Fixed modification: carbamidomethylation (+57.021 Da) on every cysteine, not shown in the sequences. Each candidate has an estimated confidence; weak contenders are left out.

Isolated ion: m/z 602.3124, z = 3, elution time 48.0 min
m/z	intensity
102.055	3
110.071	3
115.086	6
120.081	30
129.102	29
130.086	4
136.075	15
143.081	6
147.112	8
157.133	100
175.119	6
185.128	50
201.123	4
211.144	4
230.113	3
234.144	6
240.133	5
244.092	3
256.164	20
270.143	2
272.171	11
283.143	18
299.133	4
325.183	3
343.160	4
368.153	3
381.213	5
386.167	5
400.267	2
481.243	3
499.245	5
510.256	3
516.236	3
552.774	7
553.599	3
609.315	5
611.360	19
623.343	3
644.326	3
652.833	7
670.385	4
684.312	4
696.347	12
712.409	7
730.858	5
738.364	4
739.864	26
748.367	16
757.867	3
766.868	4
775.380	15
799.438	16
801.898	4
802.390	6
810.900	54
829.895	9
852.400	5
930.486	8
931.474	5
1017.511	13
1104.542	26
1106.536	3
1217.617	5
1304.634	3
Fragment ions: 175.119 y1+; 272.171 y2+; 400.267 y3+; 611.360 y5+; 712.409 y6+; 799.438 y7+; 930.486 y8+; 1017.511 y9+; 1104.542 y10+; 552.774 y10++; 1217.617 y11+; 609.315 y11++; 652.833 y12++; 696.347 y13++; 739.864 y14++; 775.380 y15++; 810.900 y16++; 185.128 b2+; 256.164 b3+; 644.326 y12-NH3++; 730.858 y14-H2O++; 766.868 y15-NH3++; 801.898 y16-H2O++; 802.390 y16-NH3++; 157.133 a2+; 115.086 internal AA-CO; 143.081 internal AA; 201.123 internal SL; 230.113 internal AAS
Top hit: AIAASSSLSSMSTPNKPR [confident, 99%]
Modified residues: none
Molecular formula: C74H129N23O27S
Bond coverage: 15 of 17
From protein: Hyccin (AXG93_167s1220, A0A176WPQ9)
Location: 401-418
Taxon: Marchantia polymorpha
Residues the ladder does not order: A1-I2, P14-N15

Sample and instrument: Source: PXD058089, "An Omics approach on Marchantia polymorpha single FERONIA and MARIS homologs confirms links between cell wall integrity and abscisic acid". Sample origin: Marchantia polymorpha. Recorded for this sample: run type: fraction series; material: thallus with rhizoids; pooled conditions: Tak-1, Tak-2, Mpfer-1, Mpmri-1; extract: strong cation exchange fractionation; fraction: SCX fraction 8. Proteolysis was carried out with trypsin. Acquisition details: instrument Q Exactive Plus, fragmentation HCD.